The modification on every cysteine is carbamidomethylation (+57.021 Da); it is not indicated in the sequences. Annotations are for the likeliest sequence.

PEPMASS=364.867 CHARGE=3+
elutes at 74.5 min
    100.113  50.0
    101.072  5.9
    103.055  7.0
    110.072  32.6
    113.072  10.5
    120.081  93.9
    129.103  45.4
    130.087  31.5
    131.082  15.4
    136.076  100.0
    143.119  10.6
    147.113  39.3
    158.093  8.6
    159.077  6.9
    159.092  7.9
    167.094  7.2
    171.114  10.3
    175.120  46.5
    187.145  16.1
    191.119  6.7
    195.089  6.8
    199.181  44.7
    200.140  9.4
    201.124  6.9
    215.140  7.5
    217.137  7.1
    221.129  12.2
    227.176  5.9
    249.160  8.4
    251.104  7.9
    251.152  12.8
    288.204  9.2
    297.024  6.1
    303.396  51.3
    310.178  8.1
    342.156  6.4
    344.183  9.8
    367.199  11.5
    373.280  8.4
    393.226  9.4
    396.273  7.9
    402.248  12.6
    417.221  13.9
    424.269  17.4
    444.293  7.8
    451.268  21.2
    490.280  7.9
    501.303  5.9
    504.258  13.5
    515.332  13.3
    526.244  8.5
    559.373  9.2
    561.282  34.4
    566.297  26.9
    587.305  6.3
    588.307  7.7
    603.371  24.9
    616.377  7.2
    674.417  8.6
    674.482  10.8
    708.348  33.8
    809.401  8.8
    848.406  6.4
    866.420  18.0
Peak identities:
147.113	y1 +K
310.178	y2 +Y
367.199	y3 +G
504.258	y4 +H
561.282	y5 +G
708.348	y6 +F
809.401	y7 +T
866.420	y8 +G
227.176	b2 +IL
129.103	y1-H2O
130.087	y1-NH3
848.406	y8-H2O
199.181	a2
131.082	GT-CO internal
143.119	LG-CO internal
159.077	GT internal
167.094	GH-CO internal
171.114	LG internal
195.089	GH internal
342.156	FGH internal
110.072	imm. H
120.081	imm. F
136.076	imm. Y
Proposed sequence: ILGTFGHGYK
Confidence: very strong, 99%
Lower-ranked matches: n/a
Formula: C52H77N13O13
Monoisotopic mass: 1091.5764 Da
Bond coverage: 8 of 9
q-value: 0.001
Measured neutral mass: 1091.579 Da
Residues whose order the peaks leave open: none

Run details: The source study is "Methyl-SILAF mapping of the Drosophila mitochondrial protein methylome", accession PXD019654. Organism(s): Drosophila melanogaster. The proteins underwent trypsin digestion. Fragmentation was done with HCD.